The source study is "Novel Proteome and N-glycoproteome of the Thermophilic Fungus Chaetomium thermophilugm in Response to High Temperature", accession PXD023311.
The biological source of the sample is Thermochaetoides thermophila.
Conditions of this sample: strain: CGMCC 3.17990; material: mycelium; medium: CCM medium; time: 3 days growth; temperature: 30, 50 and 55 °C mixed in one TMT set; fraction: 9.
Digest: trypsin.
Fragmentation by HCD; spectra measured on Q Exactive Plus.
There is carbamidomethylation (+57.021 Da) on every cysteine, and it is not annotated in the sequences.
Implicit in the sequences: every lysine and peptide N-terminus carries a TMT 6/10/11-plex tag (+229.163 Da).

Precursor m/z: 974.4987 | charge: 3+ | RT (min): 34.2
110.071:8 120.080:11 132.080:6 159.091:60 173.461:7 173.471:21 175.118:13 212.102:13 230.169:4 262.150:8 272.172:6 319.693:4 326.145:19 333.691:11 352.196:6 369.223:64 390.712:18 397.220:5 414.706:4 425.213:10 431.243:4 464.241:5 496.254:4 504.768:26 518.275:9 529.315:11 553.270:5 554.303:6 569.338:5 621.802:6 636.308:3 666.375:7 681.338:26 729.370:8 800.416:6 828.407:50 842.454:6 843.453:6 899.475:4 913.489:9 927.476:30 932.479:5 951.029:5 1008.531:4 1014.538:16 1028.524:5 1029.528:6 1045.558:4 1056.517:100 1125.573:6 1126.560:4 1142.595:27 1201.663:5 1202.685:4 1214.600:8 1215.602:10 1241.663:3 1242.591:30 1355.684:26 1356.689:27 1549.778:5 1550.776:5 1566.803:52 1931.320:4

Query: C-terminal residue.
Arginine [R].

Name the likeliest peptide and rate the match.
{"NSSYFVEWIPNNVQTALCSIPPR": "99%"}

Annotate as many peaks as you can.
mz,ion
175.12,y1 +R
272.17,y2 +P
369.22,y3 +P
569.34,y5 +SI
729.37,y6 +C
842.45,y7 +L
913.49,y8 +A
1014.54,y9 +T
1142.60,y10 +Q
1241.66,y11 +V
431.24,b2 +NS
518.28,b3 +S
681.34,b4 +Y
828.41,b5 +F
927.48,b6 +V
1056.52,b7 +E
1242.59,b8 +W
1355.68,b9 +I
352.20,y3-NH3
1125.57,y10-NH3
800.42,a5
899.48,a6
1028.52,a7
1214.60,a8
212.10,int(PN)
326.15,int(PNN)
397.22,int(WIP)
425.21,int(PNNV)
553.27,int(PNNVQ)
120.08,immonium F
159.09,immonium W
230.17,intact tag
843.45,y7 M+1
1029.53,a7 M+1
1215.60,a8 M+1
1356.69,b9 M+1

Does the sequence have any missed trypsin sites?
No, none.